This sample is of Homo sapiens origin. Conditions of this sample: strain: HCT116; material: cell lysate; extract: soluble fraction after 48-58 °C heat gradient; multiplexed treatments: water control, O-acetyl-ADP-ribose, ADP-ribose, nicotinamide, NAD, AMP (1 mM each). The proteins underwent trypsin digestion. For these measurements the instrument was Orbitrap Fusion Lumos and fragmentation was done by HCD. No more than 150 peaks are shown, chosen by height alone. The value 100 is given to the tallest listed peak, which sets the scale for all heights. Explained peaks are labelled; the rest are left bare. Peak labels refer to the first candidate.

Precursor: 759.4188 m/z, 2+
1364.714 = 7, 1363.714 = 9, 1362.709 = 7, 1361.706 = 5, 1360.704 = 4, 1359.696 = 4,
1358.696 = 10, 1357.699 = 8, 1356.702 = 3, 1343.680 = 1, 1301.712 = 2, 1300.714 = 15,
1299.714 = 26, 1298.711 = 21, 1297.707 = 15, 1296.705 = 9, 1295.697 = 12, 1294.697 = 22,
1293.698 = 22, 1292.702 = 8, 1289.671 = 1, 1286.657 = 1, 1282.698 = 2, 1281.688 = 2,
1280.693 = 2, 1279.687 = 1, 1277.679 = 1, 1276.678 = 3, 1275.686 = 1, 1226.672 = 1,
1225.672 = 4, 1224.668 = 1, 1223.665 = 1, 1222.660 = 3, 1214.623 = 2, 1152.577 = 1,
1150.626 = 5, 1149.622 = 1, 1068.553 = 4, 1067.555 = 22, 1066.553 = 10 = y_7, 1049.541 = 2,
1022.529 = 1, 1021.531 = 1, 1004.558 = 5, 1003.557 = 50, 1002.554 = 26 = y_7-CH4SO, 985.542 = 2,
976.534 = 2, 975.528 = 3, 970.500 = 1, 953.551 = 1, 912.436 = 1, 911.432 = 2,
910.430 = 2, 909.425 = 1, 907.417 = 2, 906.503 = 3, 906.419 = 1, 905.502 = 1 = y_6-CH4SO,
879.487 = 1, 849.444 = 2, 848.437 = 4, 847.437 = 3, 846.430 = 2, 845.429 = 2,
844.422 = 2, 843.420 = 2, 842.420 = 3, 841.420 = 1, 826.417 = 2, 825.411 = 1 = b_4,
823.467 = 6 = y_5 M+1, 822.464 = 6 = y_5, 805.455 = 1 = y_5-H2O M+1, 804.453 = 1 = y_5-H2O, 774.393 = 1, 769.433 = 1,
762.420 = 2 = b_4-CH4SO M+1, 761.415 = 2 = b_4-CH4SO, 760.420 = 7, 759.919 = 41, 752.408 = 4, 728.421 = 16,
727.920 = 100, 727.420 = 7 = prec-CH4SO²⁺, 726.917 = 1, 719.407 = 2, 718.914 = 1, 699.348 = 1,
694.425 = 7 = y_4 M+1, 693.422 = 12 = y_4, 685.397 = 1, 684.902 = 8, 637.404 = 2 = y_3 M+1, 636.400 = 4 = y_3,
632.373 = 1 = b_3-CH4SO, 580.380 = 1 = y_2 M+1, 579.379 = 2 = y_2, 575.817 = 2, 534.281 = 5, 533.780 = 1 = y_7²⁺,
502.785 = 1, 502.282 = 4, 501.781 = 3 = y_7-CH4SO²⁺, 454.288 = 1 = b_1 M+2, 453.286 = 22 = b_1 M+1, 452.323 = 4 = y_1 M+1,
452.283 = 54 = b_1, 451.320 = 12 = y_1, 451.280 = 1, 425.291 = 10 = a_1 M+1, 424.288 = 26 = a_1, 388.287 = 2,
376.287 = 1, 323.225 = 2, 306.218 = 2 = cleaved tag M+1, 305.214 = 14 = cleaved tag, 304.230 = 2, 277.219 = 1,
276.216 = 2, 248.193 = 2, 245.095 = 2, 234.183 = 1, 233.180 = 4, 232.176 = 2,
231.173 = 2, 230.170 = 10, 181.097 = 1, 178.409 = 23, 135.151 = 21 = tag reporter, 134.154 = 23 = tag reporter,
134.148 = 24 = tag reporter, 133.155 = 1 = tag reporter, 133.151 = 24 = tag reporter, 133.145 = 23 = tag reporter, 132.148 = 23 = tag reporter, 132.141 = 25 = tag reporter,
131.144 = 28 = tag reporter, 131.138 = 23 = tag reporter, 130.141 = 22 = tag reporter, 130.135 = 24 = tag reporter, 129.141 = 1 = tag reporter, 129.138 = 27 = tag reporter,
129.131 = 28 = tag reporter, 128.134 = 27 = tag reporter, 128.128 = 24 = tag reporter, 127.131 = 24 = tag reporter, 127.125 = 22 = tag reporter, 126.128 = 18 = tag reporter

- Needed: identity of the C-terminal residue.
  Lysine, symbol K.

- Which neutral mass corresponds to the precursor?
  (m/z − 1.00728) × 2 = 1516.823 Da.

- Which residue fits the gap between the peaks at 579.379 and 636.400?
  Observed 57.021, residue mass 57.021, matched to glycine (G).

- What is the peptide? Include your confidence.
  (+304.21)-FPM(+15.99)EGGQK(+304.21), 0.99

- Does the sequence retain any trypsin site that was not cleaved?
  Count: 0.

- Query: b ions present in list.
  b1 and b4.

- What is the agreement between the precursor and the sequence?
  Against the calculated m/z of 759.4175, the error is +1.7 ppm.